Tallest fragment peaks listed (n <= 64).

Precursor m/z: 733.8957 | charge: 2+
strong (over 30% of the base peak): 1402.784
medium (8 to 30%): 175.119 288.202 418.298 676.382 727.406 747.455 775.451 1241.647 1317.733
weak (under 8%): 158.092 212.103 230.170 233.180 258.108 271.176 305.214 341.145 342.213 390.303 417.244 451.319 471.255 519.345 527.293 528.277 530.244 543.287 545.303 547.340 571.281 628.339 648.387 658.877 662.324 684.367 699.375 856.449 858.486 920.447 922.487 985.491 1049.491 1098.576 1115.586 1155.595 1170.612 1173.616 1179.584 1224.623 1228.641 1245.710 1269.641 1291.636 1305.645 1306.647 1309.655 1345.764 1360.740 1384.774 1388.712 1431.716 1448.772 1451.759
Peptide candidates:
1. (+304.21)-LEEVM(+15.99)QELR 99%
Modifications: a TMTpro tag on the N-terminus and oxidation on M5 | Molecular formula: C56[13C]7H108N14[15N]2O21S | Theoretical neutral mass: 1465.7771 Da | Share of listed intensity explained: 44% | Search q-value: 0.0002 | Source protein: Coronin-1B (Coro1b, Q9WUM3) | Protein positions: 448-456 | Neutral mass: 1465.777 Da | Order not fixed by the main ion series: none
Assigned peaks: y1 = 175.12; y2 = 288.20; y3 = 417.24; y4 = 545.30; y7 = 920.45; y8 = 1049.49; b1 = 418.30; b2 = 547.34; b3 = 676.38; b4 = 775.45; b5 = 922.49; b7 = 1179.58; y1-NH3 = 158.09; y2-NH3 = 271.18; y4-H2O = 527.29; y4-NH3 = 528.28; y5-CH4SO = 628.34; y6-CH4SO = 727.41; y7-CH4SO = 856.45; y8-CH4SO = 985.49; b5-CH4SO = 858.49; b7-CH4SO = 1115.59; a1 = 390.30; a2 = 519.35; a3 = 648.39; a4 = 747.46; cleaved tag = 305.21

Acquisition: Sample source (organism): Mus musculus. Conditions of this sample: strain: C57BL/6J; genotype: wild type; mixed in run: ages 6, 15, 24 and 30 months. Proteolysis: trypsin. Spectrometer: Orbitrap Fusion Lumos.